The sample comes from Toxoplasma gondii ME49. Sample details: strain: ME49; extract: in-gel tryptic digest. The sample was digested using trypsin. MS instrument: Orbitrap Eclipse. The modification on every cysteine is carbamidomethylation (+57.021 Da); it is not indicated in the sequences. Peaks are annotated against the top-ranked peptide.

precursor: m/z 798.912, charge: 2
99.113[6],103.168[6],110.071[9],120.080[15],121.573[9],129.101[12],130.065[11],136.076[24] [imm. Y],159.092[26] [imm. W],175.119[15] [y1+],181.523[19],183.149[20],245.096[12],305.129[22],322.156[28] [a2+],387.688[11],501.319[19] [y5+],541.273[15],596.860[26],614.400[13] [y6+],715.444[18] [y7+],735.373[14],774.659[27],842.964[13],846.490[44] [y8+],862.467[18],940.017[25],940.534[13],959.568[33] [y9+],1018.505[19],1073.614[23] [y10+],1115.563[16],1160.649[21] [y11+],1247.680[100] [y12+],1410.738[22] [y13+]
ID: WYSSNLMTLAVVGR (99%)
Modifications: none; Elemental formula: C72H113N19O20S; Backbone bonds with an ion: 10 of 13; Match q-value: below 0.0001; Source protein: Rhoptry metalloprotease toxolysin TLN1 (TLN1, S8G9G0); Residues: 265-278; Organism: Toxoplasma gondii